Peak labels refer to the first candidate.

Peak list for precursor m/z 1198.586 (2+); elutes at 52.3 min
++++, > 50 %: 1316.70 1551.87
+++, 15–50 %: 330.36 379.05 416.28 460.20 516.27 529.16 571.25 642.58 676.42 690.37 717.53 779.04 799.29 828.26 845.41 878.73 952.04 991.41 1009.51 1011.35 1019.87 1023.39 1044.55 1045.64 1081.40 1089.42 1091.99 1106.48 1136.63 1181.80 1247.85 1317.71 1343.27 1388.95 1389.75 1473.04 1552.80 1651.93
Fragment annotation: y3+ +IQR = 416.28, y4+ +I = 529.16, y6+ +ST = 717.53, y9+ +DLV = 1044.55, y11+ +C(+57.02)I = 1317.71, y12+ +A = 1388.95, y13+ +Y = 1551.87, b3+ +AEE = 330.36, b5+ +DA = 516.27, b8+ +ETV = 845.41, y13+ isotope = 1552.80
Possible sequences: {"AEEDAETVYAC(+57.02)IDLVSTIIQR": "90%"}
Calculated mass: 2395.1577 Da
Intensity explained: 33%
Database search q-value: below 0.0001
Precursor neutral mass: 2395.157 Da

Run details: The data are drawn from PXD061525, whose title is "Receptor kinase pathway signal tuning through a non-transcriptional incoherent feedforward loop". Origin (species): Arabidopsis thaliana. The sample: treatment: CLE45 peptide; material: roots; dose: 20 nM; time: 3 h treatment; extract: anti-GFP immunoprecipitate, gel lane 15-250 kDa. The peptides come from proteins digested with trypsin. Spectra were acquired on Orbitrap Fusion. Low-resolution MS/MS; allow 0.5 m/z on fragment masses.